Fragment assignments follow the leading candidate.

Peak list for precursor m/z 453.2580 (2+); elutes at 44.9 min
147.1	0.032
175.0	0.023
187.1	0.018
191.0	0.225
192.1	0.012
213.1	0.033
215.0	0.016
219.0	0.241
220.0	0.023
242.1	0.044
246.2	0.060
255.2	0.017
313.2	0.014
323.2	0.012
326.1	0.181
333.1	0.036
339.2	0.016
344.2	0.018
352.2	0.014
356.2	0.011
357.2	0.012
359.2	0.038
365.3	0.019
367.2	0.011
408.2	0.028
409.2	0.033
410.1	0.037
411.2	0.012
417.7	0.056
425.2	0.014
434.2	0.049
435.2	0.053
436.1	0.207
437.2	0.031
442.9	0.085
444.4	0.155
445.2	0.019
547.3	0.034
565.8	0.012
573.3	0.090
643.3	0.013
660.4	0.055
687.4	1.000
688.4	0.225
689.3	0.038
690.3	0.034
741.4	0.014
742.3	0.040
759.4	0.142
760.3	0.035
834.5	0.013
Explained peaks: y1 +K = 147.1, y2 +V = 246.2, y3 +I = 359.2, y5 +DV = 573.3, y6 +N = 687.4, y7++ +F = 417.7, b2 +AF = 219.0, b3 +N = 333.1, b5 +DV = 547.3, b6 +I = 660.4, b7 +V = 759.4, b7-NH3 = 742.3, a2 = 191.0, precursor-H2O++ = 444.4, y6 13C = 688.4, b7 13C = 760.3
Proposed peptides:
1. AFNDVIVK (confidence 99%)
Mass error: -0.4 ppm
Matched intensity: 68%
Bonds covered: 6 of 7
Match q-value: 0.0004
Protein's organism: Streptococcus agalactiae
Order taken from the database: D4-V5

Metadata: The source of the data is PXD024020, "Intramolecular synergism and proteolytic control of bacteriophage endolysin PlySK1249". Organisms in this study: Streptococcus agalactiae FSL S3-026 and Streptococcus dysgalactiae subsp. equisimilis SK1249. The study examines how the multidomain architecture of the Streptococcus dysgalactiae phage endolysin PlySK1249 (amidase, LysM binding and CHAP endopeptidase domains) contributes to lysis and how host cell wall proteases cleave it. LC-MS/MS was used for three purposes: peptidoglycan digests from the full enzyme and truncated constructs, gel bands of proteolysed endolysin, and size-exclusion fractions of a cell wall protein extract, to identify the proteases. Protease used: trypsin. MS2 resolution: low (0.5 m/z tolerance).